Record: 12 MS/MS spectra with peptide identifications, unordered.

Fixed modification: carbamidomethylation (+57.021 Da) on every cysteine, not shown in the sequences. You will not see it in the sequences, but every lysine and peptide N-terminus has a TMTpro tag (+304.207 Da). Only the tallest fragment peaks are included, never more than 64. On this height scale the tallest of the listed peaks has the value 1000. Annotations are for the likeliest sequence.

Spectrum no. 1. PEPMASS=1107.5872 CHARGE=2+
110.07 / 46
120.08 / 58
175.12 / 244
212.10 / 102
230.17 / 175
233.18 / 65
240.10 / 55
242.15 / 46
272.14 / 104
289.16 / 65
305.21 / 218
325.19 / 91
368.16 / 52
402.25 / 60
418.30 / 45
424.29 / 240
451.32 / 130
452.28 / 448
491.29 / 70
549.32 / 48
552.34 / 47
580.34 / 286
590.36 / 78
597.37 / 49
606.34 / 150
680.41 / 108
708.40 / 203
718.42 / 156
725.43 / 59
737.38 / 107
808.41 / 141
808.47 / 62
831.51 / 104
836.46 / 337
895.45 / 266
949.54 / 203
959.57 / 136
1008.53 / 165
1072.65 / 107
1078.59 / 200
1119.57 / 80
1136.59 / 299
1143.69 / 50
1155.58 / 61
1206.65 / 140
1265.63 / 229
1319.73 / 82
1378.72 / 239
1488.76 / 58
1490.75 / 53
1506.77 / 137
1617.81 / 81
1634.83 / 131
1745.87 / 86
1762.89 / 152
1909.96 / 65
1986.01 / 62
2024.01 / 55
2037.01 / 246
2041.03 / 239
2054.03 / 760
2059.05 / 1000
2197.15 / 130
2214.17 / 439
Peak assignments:
  120.08 immonium F
  175.12 y1
  242.15 int. QL
  272.14 y2-NH3
  289.16 y2
  305.21 whole tag
  402.25 y3
  424.29 a1
  452.28 b1
  549.32 y4
  552.34 a2
  580.34 b2
  606.34 y5
  680.41 a3
  708.40 b3
  737.38 y6
  808.41 y7
  808.47 a4
  836.46 b4
  895.45 y8
  949.54 b5
  1008.53 y9
  1078.59 b6
  1119.57 y10-NH3
  1136.59 y10
  1206.65 b7
  1265.63 y11
  1319.73 b8
  1378.72 y12
  1488.76 y13-H2O
  1506.77 y13
  1617.81 y14-NH3
  1634.83 y14
  1745.87 y15-NH3
  1762.89 y15
  2214.17 p
ID: FQQQLEQLSAMGFLNR - 0.99
Molecular formula: C92[13C]7H157N25[15N]2O28S | Monoisotopic mass: 2213.1588 Da | Matched intensity: 58% | Measured neutral mass: 2213.160 Da

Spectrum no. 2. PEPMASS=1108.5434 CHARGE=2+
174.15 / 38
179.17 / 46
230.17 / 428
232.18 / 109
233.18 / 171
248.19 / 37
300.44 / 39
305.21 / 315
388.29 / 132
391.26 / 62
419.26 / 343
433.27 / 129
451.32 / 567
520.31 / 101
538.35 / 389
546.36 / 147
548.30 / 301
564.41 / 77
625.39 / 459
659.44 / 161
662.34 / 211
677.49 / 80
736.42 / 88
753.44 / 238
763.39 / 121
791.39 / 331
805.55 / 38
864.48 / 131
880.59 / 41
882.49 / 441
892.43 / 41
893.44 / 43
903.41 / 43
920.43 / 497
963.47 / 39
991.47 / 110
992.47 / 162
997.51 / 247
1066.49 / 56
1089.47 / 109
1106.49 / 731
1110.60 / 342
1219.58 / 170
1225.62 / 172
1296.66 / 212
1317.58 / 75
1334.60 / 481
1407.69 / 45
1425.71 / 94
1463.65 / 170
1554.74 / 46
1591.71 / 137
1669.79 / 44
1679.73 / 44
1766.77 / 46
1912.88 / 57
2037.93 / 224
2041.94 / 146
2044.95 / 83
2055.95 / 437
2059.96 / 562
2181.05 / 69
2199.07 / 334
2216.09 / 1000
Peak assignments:
  305.21 whole tag
  391.26 a1
  419.26 b1
  451.32 y1
  520.31 a2
  538.35 y2
  548.30 b2
  625.39 y3
  662.34 b3
  736.42 y4-NH3
  753.44 y4
  763.39 a4
  791.39 b4
  864.48 y5-H2O
  882.49 y5
  892.43 a5
  893.44 a5 isotope
  903.41 b5-NH3
  920.43 b5
  963.47 a6
  991.47 b6
  997.51 y6
  1089.47 b7-NH3
  1106.49 b7
  1110.60 y7
  1219.58 b8
  1225.62 y8
  1296.66 y9
  1317.58 b9-NH3
  1334.60 b9
  1407.69 y10-H2O
  1425.71 y10
  1463.65 b10
  1554.74 y11
  1591.71 b11
  2216.09 p
ID: NENEEADLDEQSSK - 0.99
Molecular formula: C78[13C]14H148N20[15N]4O38 | Monoisotopic mass: 2215.0737 Da | Matched intensity: 69% | Measured neutral mass: 2215.072 Da

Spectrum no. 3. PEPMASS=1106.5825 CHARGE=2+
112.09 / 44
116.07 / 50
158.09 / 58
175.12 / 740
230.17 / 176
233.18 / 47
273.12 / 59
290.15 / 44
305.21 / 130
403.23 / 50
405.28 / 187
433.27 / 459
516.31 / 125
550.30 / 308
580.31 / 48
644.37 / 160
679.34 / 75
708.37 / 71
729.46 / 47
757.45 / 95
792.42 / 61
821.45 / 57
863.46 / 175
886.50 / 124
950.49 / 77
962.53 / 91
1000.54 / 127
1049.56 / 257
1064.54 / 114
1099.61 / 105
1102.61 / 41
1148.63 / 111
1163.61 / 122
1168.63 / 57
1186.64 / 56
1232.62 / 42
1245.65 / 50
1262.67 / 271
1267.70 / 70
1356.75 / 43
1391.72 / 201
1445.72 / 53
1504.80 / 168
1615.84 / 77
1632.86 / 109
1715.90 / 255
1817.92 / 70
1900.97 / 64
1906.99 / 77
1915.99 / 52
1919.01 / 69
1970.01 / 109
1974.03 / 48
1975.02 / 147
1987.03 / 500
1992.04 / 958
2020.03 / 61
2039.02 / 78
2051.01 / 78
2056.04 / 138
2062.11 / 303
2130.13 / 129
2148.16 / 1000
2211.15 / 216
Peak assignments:
  112.09 immonium R-NH3
  158.09 y1-NH3
  175.12 y1
  273.12 y2-NH3
  290.15 y2
  305.21 whole tag
  403.23 y3
  405.28 a1
  433.27 b1
  516.31 b2-CH4SO
  550.30 y4
  580.31 b2
  644.37 b3-CH4SO
  679.34 y5
  708.37 b3
  757.45 b4-CH4SO
  792.42 y6
  821.45 b4
  863.46 y7
  886.50 b5-CH4SO
  950.49 b5
  962.53 y8
  1000.54 b6-CH4SO
  1049.56 y9
  1064.54 b6
  1099.61 b7-CH4SO
  1148.63 y10
  1163.61 b7
  1186.64 b8-CH4SO
  1232.62 b8-H2O
  1245.65 y11-NH3
  1262.67 y11
  1356.75 b10-CH4SO
  1391.72 y12
  1504.80 y13
  1615.84 y14-NH3
  1632.86 y14
  1715.90 y15-CH4SO
  2020.03 b15-H2O
ID: QM[+15.9949]QLENVSVALEFLDR - 0.99
Molecular formula: C90[13C]7H159N23[15N]2O31S | Monoisotopic mass: 2211.1530 Da | Matched intensity: 54% | Measured neutral mass: 2211.150 Da

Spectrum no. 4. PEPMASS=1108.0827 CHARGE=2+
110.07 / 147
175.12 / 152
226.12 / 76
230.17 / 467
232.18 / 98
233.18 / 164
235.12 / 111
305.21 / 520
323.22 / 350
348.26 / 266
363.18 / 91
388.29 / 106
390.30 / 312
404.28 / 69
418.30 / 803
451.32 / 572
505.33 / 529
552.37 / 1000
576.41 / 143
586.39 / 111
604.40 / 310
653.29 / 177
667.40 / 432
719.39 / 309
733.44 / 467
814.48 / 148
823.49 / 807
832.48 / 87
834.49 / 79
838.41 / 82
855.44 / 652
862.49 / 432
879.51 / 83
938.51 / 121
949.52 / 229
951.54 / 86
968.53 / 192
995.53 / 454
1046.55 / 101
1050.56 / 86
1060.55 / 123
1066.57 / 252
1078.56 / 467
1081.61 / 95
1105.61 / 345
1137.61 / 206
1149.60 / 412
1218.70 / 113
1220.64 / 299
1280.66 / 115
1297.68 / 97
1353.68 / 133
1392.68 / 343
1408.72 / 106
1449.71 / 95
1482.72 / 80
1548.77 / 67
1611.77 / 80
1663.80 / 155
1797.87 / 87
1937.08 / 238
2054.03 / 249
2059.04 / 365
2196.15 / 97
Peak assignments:
  305.21 whole tag
  390.30 a1
  418.30 b1
  451.32 y1
  505.33 b2
  552.37 y2
  576.41 a3
  586.39 b3-H2O
  604.40 b3
  667.40 y3
  733.44 b4
  823.49 y5
  834.49 a5
  862.49 b5
  938.51 y6
  949.52 b6
  995.53 y7
  1050.56 a7
  1060.55 b7-H2O
  1066.57 y8
  1078.56 b7
  1137.61 y9
  1149.60 b8
  1220.64 b9
  1353.68 y11
  1392.68 b11
  1449.71 b12
  1482.72 y12
  1548.77 b13
  1611.77 y13
  1663.80 b14
  1797.87 y15
ID: LSVEESEAAGDGVDTK - 0.99
Molecular formula: C81[13C]14H157N19[15N]4O36 | Monoisotopic mass: 2214.1513 Da | Matched intensity: 64% | Measured neutral mass: 2214.151 Da

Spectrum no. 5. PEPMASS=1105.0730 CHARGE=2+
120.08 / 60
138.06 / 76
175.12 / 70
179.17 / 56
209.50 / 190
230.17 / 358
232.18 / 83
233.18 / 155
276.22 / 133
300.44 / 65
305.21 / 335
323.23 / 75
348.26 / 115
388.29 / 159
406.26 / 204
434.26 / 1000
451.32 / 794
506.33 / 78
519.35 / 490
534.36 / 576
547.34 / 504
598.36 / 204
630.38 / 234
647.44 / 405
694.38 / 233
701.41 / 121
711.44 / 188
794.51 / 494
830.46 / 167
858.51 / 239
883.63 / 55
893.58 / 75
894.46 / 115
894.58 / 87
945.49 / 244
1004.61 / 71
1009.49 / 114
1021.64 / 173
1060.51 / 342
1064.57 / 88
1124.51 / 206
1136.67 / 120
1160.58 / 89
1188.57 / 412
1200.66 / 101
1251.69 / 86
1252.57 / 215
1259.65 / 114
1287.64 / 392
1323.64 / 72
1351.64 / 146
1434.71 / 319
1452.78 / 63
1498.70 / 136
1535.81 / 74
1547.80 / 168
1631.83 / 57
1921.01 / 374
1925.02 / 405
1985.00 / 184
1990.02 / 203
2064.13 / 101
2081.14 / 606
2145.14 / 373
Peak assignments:
  120.08 immonium F
  305.21 whole tag
  406.26 a1
  434.26 b1
  451.32 y1
  519.35 a2
  534.36 y2-CH4SO
  547.34 b2
  598.36 y2
  630.38 b3-CH4SO
  647.44 y3-CH4SO
  694.38 b3
  701.41 b4-CH4SO
  711.44 y3
  794.51 y4-CH4SO
  830.46 b5-CH4SO
  858.51 y4
  893.58 y5-CH4SO
  894.46 b5
  945.49 b6-CH4SO
  1009.49 b6
  1021.64 y6-CH4SO
  1060.51 b7-CH4SO
  1124.51 b7
  1136.67 y7-CH4SO
  1188.57 b8-CH4SO
  1200.66 y7
  1251.69 y8-CH4SO
  1252.57 b8
  1287.64 b9-CH4SO
  1323.64 a9
  1351.64 b9
  1434.71 b10-CH4SO
  1498.70 b10
  1547.80 b11-CH4SO
ID: EIM[+15.9949]AEDDQVFLM[+15.9949]K - 0.99
Molecular formula: C84[13C]14H159N17[15N]4O31S2 | Monoisotopic mass: 2208.1303 Da | Matched intensity: 68% | Measured neutral mass: 2208.131 Da

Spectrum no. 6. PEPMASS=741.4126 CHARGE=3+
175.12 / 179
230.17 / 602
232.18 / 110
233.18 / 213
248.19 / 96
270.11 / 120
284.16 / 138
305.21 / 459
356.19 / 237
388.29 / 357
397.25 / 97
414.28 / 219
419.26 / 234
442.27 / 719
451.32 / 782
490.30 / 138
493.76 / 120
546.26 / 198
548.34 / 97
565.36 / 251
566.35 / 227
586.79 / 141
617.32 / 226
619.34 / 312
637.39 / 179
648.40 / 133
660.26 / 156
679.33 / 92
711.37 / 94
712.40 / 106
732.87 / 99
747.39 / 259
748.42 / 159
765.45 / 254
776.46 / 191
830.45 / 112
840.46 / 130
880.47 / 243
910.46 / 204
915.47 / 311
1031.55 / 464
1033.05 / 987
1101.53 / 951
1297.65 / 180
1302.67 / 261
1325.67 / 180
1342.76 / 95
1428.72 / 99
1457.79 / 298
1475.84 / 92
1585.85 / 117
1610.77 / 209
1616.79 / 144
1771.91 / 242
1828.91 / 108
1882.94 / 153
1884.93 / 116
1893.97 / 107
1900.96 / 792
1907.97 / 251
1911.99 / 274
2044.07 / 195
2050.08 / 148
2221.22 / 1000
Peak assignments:
  305.21 whole tag
  419.26 b1
  451.32 y1
  490.30 b2
  548.34 y2-H2O
  566.35 y2
  619.34 b3
  637.39 y3
  747.39 b4
  748.42 y4-NH3
  765.45 y4
  880.47 y5
  910.46 b5
  1342.76 b6
  1457.79 b7
  1475.84 y7
  1585.85 b8
  1771.91 b10
ID: NAEQYKDQADK - 0.99
Molecular formula: C78[13C]21H159N19[15N]6O31 | Monoisotopic mass: 2221.2160 Da | Matched intensity: 27% | Measured neutral mass: 2221.216 Da

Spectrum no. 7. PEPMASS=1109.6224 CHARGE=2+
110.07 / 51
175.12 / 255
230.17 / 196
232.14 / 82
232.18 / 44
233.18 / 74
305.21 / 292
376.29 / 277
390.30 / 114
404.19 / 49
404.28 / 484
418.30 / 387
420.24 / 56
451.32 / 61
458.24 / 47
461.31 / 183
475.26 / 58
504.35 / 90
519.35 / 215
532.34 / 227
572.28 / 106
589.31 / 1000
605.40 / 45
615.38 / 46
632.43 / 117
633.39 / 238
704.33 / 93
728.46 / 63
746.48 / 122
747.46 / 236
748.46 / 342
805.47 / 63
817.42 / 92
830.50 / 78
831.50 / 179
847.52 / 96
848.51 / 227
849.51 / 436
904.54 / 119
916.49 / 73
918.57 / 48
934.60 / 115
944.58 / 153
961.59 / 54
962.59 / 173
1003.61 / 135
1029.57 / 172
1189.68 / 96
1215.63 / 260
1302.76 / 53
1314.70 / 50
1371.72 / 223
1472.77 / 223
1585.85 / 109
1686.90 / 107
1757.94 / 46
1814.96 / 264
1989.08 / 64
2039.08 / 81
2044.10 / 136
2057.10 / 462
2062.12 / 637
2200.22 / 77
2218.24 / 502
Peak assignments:
  175.12 y1
  305.21 whole tag
  376.29 a1
  404.28 b1
  458.24 y4-NH3
  461.31 b2
  475.26 y4
  504.35 a3
  532.34 b3
  572.28 y5-NH3
  589.31 y5
  605.40 a4
  615.38 b4-H2O
  633.39 b4
  704.33 y6
  728.46 b5-H2O
  746.48 b5
  817.42 y7
  847.52 b6
  904.54 b7
  916.49 y8
  1003.61 b8
  1029.57 y9
  1189.68 b10
  1215.63 y11
  1302.76 b11
  1314.70 y12
  1371.72 y13
  1472.77 y14
  1585.85 y15
  1686.90 y16
  1757.94 y17
  1814.96 y18
  2218.24 p
ID: VGATLTGVGELVLDNNSVR - 0.99
Molecular formula: C89[13C]7H165N25[15N]2O32 | Monoisotopic mass: 2217.2290 Da | Matched intensity: 56% | Measured neutral mass: 2217.230 Da

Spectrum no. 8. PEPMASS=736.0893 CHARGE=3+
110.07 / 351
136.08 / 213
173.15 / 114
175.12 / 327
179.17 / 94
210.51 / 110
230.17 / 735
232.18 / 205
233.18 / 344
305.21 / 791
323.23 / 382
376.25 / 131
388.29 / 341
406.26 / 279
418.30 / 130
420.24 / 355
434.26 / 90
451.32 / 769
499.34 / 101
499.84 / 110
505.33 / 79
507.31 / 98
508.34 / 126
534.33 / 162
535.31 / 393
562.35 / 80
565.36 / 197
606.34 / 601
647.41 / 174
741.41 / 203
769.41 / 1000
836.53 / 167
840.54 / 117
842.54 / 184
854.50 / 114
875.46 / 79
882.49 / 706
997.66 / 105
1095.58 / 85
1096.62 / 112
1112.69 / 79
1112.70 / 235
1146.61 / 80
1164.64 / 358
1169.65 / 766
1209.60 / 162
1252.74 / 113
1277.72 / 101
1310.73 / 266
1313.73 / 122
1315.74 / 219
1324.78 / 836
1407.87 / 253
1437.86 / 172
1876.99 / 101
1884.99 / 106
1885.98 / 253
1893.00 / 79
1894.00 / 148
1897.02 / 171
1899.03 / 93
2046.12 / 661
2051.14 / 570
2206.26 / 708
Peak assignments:
  136.08 immonium Y
  305.21 whole tag
  406.26 b1
  451.32 y1
  499.34 y3(2+)
  499.84 y3(2+) isotope
  507.31 a2
  535.31 b2
  565.36 y2
  606.34 b3
  741.41 a4
  769.41 b4
  854.50 a5
  882.49 b5
  997.66 y3
  1112.69 y4
  1209.60 b8
  1324.78 y6
  1437.86 y7
  2206.26 p
ID: TEAYLPDDKNK - 0.99
Molecular formula: C80[13C]21H163N17[15N]6O30 | Monoisotopic mass: 2205.2463 Da | Matched intensity: 44% | Measured neutral mass: 2205.246 Da

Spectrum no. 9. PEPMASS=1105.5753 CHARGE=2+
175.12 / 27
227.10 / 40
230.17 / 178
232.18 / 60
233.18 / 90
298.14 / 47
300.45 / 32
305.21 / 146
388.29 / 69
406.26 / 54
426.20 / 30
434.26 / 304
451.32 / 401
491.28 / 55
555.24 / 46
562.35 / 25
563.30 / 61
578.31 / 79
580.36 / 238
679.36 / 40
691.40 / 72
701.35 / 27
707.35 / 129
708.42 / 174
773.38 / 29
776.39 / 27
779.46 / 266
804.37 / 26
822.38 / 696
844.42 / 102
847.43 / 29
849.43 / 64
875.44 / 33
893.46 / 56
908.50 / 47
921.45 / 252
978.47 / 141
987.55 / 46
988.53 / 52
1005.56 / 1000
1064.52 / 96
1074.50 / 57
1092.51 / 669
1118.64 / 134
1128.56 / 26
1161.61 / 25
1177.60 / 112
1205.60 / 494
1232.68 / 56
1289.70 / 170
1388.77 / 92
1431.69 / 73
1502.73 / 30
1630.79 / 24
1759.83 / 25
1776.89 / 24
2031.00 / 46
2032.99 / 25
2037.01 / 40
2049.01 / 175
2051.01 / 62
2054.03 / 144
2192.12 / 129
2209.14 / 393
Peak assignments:
  227.10 int. PE
  298.14 int. PEA
  305.21 whole tag
  406.26 a1
  426.20 int. PEAQ
  434.26 b1
  451.32 y1
  491.28 b2
  555.24 int. PEAQE
  562.35 y2-H2O
  578.31 b3
  580.36 y2
  679.36 a4
  691.40 y3-NH3
  707.35 b4
  708.42 y3
  779.46 y4
  804.37 b5-H2O
  822.38 b5
  893.46 a6
  908.50 y5
  921.45 b6
  978.47 b7
  987.55 y6-H2O
  988.53 y6-NH3
  1005.56 y6
  1064.52 a8
  1074.50 b8-H2O
  1092.51 b8
  1118.64 y7
  1177.60 a9
  1205.60 b9
  1232.68 y8
  1289.70 y9
  1388.77 y10
  1431.69 b11
  1502.73 b12
  1630.79 b13
  1759.83 b14
  1776.89 y14
ID: EGSEDVGNLPEAQEK - 0.99
Molecular formula: C81[13C]14H154N20[15N]4O35 | Monoisotopic mass: 2209.1360 Da | Matched intensity: 77% | Measured neutral mass: 2209.136 Da

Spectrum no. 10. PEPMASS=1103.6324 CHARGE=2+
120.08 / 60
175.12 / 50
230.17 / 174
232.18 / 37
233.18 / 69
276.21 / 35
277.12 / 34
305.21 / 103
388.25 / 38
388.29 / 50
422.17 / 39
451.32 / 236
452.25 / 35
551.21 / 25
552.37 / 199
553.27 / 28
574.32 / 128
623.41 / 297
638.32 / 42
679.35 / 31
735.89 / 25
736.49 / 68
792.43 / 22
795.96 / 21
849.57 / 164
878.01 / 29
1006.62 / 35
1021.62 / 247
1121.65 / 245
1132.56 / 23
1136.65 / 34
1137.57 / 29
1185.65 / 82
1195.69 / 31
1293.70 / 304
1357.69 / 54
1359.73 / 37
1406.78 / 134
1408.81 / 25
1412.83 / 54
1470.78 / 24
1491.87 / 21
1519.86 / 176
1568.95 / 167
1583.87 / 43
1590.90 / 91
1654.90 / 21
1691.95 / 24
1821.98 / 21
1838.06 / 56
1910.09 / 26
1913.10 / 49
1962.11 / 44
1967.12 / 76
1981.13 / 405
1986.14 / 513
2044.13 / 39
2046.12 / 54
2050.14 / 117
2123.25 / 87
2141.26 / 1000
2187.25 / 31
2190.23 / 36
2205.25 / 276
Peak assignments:
  305.21 whole tag
  451.32 y1
  452.25 b1
  552.37 y2
  574.32 b3-CH4SO
  623.41 y3
  638.32 b3
  679.35 b7(2+)
  735.89 b8(2+)
  736.49 y4
  792.43 b9(2+)
  849.57 y5
  878.01 y11(2+)
  1006.62 b4-CH4SO
  1021.62 y7
  1121.65 b5-CH4SO
  1136.65 y8
  1185.65 b5
  1293.70 b7-CH4SO
  1357.69 b7
  1406.78 b8-CH4SO
  1470.78 b8
  1519.86 b9-CH4SO
  1568.95 y9
  1583.87 b9
  1590.90 b10-CH4SO
  1654.90 b10
  1691.95 b11-CH4SO
ID: M[+15.9949]ADKDGDLIATK - 0.99
Molecular formula: C77[13C]21H167N17[15N]6O30S | Monoisotopic mass: 2205.2497 Da | Matched intensity: 45% | Measured neutral mass: 2205.250 Da

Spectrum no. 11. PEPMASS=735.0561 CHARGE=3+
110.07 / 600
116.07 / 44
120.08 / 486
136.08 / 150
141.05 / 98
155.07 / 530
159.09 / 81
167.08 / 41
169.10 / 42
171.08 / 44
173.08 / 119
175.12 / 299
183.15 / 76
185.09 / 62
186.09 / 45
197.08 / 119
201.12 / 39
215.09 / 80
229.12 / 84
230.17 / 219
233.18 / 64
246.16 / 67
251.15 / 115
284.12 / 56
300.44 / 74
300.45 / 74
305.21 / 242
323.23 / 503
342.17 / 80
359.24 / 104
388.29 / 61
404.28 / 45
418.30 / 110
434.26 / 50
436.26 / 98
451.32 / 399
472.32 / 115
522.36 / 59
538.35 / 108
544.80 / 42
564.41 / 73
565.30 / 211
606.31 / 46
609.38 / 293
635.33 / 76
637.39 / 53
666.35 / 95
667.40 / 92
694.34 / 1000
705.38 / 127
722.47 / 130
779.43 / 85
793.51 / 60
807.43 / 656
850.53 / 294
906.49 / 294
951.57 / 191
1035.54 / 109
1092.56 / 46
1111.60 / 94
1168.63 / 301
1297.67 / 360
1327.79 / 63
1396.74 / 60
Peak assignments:
  110.07 immonium H
  175.12 y1
  201.12 int. VE-CO
  229.12 int. VE
  246.16 y2
  251.15 int. LH
  305.21 whole tag
  359.24 y3
  436.26 b1
  472.32 y4
  565.30 b2
  609.38 y5
  666.35 a3
  694.34 b3
  722.47 y6
  779.43 a4
  793.51 y7
  807.43 b4
  850.53 y8
  906.49 b5
  951.57 y9
  1035.54 b6
  1092.56 b7
  1111.60 y10
  1168.63 y11
  1297.67 y12
  1396.74 y13
ID: MEEIVEGCTGALHILAR - 0.99
Molecular formula: C88[13C]7H160N24[15N]2O29S2 | Monoisotopic mass: 2202.1461 Da | Matched intensity: 57% | Measured neutral mass: 2202.146 Da

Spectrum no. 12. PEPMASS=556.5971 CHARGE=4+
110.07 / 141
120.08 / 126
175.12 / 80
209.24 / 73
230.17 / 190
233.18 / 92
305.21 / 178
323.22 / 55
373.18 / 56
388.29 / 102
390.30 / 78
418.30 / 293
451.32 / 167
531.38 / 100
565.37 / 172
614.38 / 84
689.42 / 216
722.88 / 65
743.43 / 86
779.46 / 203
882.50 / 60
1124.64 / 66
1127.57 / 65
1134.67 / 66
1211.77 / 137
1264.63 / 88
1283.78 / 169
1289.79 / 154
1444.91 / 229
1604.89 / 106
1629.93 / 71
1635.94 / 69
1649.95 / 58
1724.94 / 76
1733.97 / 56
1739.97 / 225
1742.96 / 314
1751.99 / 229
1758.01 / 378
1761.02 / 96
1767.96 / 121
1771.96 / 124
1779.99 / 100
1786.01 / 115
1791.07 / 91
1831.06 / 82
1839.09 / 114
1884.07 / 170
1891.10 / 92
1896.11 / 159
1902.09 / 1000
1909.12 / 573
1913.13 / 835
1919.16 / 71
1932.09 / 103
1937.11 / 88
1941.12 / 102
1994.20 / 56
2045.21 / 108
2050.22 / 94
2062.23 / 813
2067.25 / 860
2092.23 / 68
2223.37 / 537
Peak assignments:
  120.08 immonium F
  305.21 whole tag
  390.30 a1
  418.30 b1
  451.32 y1
  565.37 b2
  614.38 y2
  743.43 y3
  779.46 b4
  882.50 y4-NH3
  1211.77 b5
  1444.91 y6
  2223.37 p
ID: LFVDKIREYK - 0.90
Molecular formula: C86[13C]21H174N18[15N]6O25 | Monoisotopic mass: 2222.3609 Da | Matched intensity: 20% | Measured neutral mass: 2222.359 Da

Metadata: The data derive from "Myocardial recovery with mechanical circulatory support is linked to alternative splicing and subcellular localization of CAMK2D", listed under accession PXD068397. The sample under study is from Homo sapiens. The study seeks molecular signatures of myocardial recovery (reverse remodeling) after left ventricular assist device support in heart failure. Paired pre- and post-LVAD myocardial samples from responders and non-responders, plus non-failing control hearts, were profiled by RNA-seq and TMT proteomics and phosphoproteomics, with follow-up in rodent cardiomyocytes and engineered heart tissues. Digestion: trypsin. These spectra were measured on Q Exactive HF-X. These are deconvoluted peaks, so an ion of higher charge, the precursor included, can appear at its 1+ m/z.